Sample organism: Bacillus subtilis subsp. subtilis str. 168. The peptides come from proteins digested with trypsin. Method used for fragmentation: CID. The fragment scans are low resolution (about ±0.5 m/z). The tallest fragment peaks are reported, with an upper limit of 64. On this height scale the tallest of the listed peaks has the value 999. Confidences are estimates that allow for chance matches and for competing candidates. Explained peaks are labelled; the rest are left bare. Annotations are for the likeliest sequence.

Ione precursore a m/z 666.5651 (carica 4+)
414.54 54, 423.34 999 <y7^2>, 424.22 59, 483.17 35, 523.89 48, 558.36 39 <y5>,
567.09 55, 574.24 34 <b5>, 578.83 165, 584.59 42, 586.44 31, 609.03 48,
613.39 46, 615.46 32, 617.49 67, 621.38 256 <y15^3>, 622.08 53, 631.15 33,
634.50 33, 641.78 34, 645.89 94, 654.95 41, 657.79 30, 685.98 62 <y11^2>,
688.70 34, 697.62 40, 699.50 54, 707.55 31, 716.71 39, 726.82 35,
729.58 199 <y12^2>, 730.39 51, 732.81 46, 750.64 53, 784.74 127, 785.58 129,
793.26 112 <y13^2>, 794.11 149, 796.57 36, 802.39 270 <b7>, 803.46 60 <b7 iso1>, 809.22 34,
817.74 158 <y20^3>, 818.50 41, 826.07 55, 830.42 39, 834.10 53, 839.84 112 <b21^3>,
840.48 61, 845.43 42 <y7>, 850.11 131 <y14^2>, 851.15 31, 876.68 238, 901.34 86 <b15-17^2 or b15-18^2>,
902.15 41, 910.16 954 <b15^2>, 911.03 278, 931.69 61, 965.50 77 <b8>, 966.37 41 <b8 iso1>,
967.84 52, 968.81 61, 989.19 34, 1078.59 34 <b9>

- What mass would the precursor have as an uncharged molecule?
  Subtract 1.00728 from the m/z and multiply the result by 4: 2662.231 Da.

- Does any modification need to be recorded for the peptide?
  Yes, specifically carbamidomethylation on C5.

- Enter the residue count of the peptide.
  Peptide length = 22 residues.

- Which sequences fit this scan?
  GREAC[Carbamidomethyl]LDYIQSHWSDMRPNSLK (firm, 99%)